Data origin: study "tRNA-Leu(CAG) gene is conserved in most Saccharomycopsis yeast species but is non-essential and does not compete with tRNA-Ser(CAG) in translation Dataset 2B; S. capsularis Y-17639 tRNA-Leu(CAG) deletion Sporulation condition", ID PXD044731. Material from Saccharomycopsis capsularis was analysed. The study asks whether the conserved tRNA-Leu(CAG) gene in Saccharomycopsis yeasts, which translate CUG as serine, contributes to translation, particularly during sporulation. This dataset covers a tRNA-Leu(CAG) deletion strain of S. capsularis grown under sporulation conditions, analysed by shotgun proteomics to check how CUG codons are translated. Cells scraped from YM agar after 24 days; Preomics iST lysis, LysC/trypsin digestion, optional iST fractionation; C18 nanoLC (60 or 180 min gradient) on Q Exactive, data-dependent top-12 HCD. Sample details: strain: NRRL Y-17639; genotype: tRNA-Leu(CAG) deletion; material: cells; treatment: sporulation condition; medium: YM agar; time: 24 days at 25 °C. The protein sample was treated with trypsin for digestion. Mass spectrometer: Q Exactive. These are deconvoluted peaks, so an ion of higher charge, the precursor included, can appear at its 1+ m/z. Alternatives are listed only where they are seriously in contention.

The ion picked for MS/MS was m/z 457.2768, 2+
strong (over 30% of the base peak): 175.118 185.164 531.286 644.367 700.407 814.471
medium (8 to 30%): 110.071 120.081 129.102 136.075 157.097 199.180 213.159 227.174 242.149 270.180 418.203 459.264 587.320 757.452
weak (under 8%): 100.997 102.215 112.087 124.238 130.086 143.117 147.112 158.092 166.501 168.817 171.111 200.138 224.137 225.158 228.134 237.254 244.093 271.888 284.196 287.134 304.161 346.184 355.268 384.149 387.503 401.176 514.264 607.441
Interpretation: VGLIINER
Match confidence: 99%
Alternatives: n/a
Modifications: none | Calculated mass: 912.5393 Da | Mass error: -0.2 ppm | Share of listed intensity explained: 60% | Backbone bonds with an ion: 7 of 7 | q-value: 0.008 | Protein: Protein BCP1 (DASC09_020990, A0AAV5QJI4) | Location: 163-170
Peak identities:
175.118 → y1
304.161 → y2
418.203 → y3
531.286 → y4
644.367 → y5
757.452 → y6
814.471 → y7
157.097 → b2
270.180 → b3
158.092 → y1-NH3
287.134 → y2-NH3
401.176 → y3-NH3
514.264 → y4-NH3
129.102 → a2
143.117 → int. GL-CO
171.111 → int. GL
199.180 → int. LI-CO
200.138 → int. IN-CO
227.174 → int. LI
228.134 → int. IN
244.093 → int. NE
284.196 → int. GLI
112.087 → imm(R-NH3)